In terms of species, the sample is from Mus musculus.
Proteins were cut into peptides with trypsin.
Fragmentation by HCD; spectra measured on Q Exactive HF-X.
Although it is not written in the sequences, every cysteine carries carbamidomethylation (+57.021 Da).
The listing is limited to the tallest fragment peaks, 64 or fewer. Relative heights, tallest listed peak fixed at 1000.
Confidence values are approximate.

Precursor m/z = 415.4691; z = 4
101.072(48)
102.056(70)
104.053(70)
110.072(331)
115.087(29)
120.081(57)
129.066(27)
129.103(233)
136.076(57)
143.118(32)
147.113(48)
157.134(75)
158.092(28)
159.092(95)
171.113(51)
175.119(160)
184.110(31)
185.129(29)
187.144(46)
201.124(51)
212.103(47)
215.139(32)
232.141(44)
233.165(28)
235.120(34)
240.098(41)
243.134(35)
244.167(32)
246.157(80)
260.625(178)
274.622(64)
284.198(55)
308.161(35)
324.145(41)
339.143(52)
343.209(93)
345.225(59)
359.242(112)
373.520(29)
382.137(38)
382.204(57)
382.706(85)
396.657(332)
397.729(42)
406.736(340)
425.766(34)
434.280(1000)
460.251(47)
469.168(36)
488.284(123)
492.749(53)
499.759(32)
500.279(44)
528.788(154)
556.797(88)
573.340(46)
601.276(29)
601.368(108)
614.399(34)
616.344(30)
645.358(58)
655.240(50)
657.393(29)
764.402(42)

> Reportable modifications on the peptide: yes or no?
No, none to report.

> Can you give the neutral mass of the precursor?
Neutral mass: 1657.847 Da; formula: (m/z − 1.00728) × 4.

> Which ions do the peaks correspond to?
102.06 [immonium E], 110.07 [immonium H], 158.09 [y1-NH3], 159.09 [immonium W], 175.12 [y1], 274.62 [b4(2+)], 324.15 [b2], 339.14 [b5(2+)], 345.23 [y3], 382.14 [int. HED], 396.66 [b6(2+)], 425.77 [y8-NH3(2+)], 434.28 [y8(2+)], 469.17 [int. SHED], 614.40 [y6]

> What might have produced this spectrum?
HWSHEDPRVVAAVR, almost certain, 99%